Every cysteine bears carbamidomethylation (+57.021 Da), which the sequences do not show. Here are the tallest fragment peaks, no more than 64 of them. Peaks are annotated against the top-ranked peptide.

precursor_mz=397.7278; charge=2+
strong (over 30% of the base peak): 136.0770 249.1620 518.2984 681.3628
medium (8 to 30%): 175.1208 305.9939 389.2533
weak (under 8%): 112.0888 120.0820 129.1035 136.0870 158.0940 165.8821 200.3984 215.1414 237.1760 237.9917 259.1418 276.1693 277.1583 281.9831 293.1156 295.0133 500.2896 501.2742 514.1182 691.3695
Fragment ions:
175.1208  y1 +R
276.1693  y2 +T
389.2533  y3 +L
518.2984  y4 +E
681.3628  y5 +Y
277.1583  b2 +LY
158.0940  y1-NH3
500.2896  y4-H2O
501.2742  b4-H2O
249.1620  a2
215.1414  int(LT)
293.1156  int(YE)
112.0888  imm. R-NH3
136.0770  imm. Y
Interpretation: LYELTR (confidence 99%)
Mods: none
Mass error: +9.6 ppm
Backbone bonds with an ion: 5 of 5
Observed mass: 793.441 Da
Residues the ladder does not order: none

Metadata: The analysed material came from Homo sapiens. Peptides were produced with trypsin as the protease. Fragmentation: HCD.